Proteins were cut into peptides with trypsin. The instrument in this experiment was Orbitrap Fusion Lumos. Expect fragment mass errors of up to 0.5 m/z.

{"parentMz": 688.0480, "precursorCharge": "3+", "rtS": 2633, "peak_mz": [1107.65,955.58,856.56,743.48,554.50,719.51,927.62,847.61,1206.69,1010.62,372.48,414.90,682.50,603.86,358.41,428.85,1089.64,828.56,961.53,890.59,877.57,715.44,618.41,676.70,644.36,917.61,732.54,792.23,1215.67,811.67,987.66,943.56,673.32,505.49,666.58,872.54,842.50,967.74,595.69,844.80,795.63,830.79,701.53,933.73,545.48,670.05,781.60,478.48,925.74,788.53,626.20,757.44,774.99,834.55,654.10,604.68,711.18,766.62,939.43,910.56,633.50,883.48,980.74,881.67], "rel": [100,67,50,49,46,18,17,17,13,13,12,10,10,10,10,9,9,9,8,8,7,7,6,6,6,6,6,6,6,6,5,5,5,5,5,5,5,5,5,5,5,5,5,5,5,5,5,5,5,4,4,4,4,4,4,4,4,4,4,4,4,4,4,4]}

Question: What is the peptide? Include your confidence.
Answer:
1) TSGARGNVIVPYKTIEGTAK [99%]

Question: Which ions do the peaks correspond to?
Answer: {"b8++": 372.48, "b9++": 428.85, "b10++": 478.48, "y10++": 554.50, "y11++": 603.86, "y6": 618.41, "b7": 644.36, "y7": 719.51, "b8": 743.48, "y15++": 795.63, "a9": 828.56, "y8": 847.61, "b9": 856.56, "b17++": 872.54, "a10": 927.62, "b10": 955.58, "y9": 1010.62, "y10-H2O": 1089.64, "y10": 1107.65, "y11": 1206.69, "b12": 1215.67}

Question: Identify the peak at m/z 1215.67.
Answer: Assignment for m/z 1215.67: b12, i.e. the first 12 residues (TSGARGNVIVPY), charge 1+.